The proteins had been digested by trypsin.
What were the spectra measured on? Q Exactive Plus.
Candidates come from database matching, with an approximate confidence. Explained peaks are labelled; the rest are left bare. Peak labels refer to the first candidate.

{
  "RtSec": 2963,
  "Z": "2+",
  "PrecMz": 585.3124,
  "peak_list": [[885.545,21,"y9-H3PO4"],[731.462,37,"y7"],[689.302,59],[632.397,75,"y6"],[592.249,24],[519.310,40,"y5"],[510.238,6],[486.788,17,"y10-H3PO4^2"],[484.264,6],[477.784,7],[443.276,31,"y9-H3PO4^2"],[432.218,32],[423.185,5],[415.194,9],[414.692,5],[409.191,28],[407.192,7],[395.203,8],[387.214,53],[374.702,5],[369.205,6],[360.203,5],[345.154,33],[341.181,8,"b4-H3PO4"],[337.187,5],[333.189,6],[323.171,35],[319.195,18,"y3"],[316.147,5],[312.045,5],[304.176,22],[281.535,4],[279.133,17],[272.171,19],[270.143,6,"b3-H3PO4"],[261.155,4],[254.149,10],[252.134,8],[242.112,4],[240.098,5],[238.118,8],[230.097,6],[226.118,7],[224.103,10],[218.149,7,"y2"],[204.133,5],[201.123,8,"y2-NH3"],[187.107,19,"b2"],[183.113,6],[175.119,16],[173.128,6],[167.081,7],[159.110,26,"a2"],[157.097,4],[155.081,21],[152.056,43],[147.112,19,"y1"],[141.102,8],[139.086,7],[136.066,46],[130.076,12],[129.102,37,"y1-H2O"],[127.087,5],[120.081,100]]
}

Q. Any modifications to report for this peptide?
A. Yes. To be listed: phosphorylation on T3.

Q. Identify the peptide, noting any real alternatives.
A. VST[+79.9663]AVLSITAK - very strong, 99%

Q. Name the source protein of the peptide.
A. 26S proteasome non-ATPase regulatory subunit 1 (PSMD1, Q99460), residues 828 to 838.

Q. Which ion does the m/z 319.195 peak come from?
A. What appears at m/z 319.195 is y3, namely the last 3 residues (TAK), charge 1+.

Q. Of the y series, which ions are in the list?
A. y1, y2, y3, y5, y6 and y7.

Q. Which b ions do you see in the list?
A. b2.